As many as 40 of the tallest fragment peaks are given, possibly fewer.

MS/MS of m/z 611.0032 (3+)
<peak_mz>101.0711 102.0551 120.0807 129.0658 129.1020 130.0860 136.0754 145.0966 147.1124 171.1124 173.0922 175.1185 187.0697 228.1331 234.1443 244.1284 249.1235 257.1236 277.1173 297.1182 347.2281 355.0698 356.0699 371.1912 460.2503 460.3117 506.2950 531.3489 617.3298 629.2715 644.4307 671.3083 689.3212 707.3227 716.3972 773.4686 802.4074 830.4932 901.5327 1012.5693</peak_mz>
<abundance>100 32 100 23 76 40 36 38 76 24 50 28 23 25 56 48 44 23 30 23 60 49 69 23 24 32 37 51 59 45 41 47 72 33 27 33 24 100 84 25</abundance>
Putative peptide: EFVQQGLQAGELAIISK
Posterior probability: 0.99
PTMs: none
Elemental formula: C82H135N21O26
Error: -0.5 ppm
Intensity explained: 71%
Backbone bonds with an ion: 12 of 16
Measured neutral mass: 1829.988 Da
Order not fixed by the main ion series: E1-F2, V3-G6
Fragment annotation: immonium Q = 101.0711, y8 = 830.4932, immonium F = 120.0807, y9 = 901.5327, y1-H2O = 129.1020, y1 = 147.1124, b6 = 689.3212, y3 = 347.2281, y2 = 234.1443, y5 = 531.3489, b6-H2O = 671.3083, a2 = 249.1235, y6 = 644.4307, y1-NH3 = 130.0860, y10-H2O++ = 506.2950, y7 = 773.4686, y4 = 460.3117, a1 = 102.0551, b2 = 277.1173, y10-NH3 = 1012.5693, int. VQ = 228.1331, int. GL = 171.1124, b7 = 802.4074, int. QQ = 257.1236, int. AGEL = 371.1912, int. AG = 129.0658, int. GE = 187.0697

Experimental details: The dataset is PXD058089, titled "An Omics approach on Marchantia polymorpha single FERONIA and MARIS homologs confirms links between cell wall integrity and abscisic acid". Species sampled: Marchantia polymorpha. Recorded for this sample: run type: fraction series; material: thallus with rhizoids; pooled conditions: Tak-1, Tak-2, Mpfer-1, Mpmri-1; extract: strong cation exchange fractionation; fraction: SCX fraction 5. Cleavage enzyme: trypsin. Recorded with HCD fragmentation (instrument: Q Exactive Plus).